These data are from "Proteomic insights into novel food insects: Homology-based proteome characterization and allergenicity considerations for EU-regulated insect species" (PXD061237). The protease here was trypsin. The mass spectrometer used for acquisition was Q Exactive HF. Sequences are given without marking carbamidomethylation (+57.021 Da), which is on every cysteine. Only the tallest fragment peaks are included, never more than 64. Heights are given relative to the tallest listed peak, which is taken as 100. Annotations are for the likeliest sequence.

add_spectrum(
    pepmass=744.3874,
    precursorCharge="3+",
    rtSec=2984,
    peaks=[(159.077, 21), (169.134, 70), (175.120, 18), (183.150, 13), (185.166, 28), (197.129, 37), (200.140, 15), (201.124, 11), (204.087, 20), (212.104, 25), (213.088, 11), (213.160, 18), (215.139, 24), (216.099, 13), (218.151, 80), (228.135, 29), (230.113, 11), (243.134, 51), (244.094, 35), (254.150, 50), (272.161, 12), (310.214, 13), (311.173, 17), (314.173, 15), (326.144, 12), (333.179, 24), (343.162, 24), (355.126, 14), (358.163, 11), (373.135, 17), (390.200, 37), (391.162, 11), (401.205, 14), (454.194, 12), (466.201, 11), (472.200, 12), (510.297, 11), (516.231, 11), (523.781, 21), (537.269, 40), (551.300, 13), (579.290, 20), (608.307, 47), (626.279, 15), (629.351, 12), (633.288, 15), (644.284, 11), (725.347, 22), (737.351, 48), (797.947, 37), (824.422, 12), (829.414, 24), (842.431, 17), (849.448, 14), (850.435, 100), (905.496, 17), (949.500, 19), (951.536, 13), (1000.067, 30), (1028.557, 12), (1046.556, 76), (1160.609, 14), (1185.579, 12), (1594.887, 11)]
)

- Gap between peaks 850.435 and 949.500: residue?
  Gap 99.065: valine (V), residue mass 99.068.

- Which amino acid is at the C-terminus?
  Lysine (K).

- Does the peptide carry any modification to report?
  Yes. Reportable: deamidation on N19.

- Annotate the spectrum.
  b2 159.077
int(PV-CO) 169.134
int(VL-CO) 185.166
int(PV) 197.129
y2-H2O 200.140
y2-NH3 201.124
int(NP) 212.104
int(VL) 213.160
int(TL) 215.139
int(TN) 216.099
y2 218.151
int(QV) 228.135
int(QT) 230.113
int(LE) 243.134
int(DQ) 244.094
b3-H2O 254.150
b3 272.161
int(PVL) 310.214
int(NPV) 311.173
int(LEA) 314.173
y3 333.179
int(DQV) 343.162
int(EDQ-H2O) 355.126
int(LED) 358.163
int(EDQ) 373.135
y4 390.200
int(AFGN[Deamidated]) 391.162
b4 401.205
int(PVLEA) 510.297
b5 516.231
y10²⁺ 523.781
y5 537.269
y6 608.307
b6-H2O 626.279
b7-H2O 725.347
y7 737.351
b8-H2O 824.422
b8 842.431
y16-H2O²⁺ 849.448
y8 850.435
y9 949.500
y10 1046.556
y11 1160.609
b11 1185.579

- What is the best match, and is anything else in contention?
  GTLEDQVVQTNPVLEAFGN[Deamidated]AK [very high]

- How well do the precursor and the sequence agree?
  The error is +12.8 ppm relative to the theoretical m/z of 744.3779.